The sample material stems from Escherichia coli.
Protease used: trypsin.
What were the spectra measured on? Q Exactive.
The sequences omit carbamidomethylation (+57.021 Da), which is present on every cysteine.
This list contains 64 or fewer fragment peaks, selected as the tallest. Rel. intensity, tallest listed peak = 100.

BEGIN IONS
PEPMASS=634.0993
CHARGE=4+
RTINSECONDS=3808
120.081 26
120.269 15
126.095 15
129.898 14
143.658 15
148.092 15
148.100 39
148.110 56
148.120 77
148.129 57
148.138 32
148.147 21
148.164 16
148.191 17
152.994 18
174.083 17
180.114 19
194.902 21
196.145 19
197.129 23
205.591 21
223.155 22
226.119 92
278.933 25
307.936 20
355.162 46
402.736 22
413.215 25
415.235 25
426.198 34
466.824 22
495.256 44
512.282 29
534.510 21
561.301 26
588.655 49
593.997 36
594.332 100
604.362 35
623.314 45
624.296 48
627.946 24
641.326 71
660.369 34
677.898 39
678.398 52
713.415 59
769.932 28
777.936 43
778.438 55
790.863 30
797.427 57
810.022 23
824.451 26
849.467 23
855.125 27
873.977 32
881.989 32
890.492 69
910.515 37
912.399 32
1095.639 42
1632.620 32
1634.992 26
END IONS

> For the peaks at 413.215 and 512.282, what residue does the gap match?
Here the gap is 99.067, a match for valine (V) with its residue mass of 99.068.

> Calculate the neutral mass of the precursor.
That works out to 2532.368 Da: (m/z − 1.00728) × 4.

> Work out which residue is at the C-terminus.
Lysine (K)

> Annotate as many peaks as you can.
mz,ion
120.081,immonium F
355.162,internal PQE
413.215,b4
426.198,internal PQEA
495.256,b5-NH3
512.282,b5
561.301,y5
593.997,y16 3+
604.362,y11 2+
623.314,b6-H2O
624.296,b6-NH3
641.326,b6
660.369,y6
677.898,y12 2+
678.398,y12 2+ 13C
713.415,y13 2+
777.936,y14 2+
778.438,y14 2+ 13C
797.427,y7
890.492,y16 2+
910.515,y8

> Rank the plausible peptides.
QIGNVELPQEAFLAILHVGKDNK - 99%

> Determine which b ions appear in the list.
b4, b5 and b6.

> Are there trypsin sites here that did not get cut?
1 altogether: after K20.

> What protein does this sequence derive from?
Elongation factor 4 (lepA, P60787), residues 577 to 599.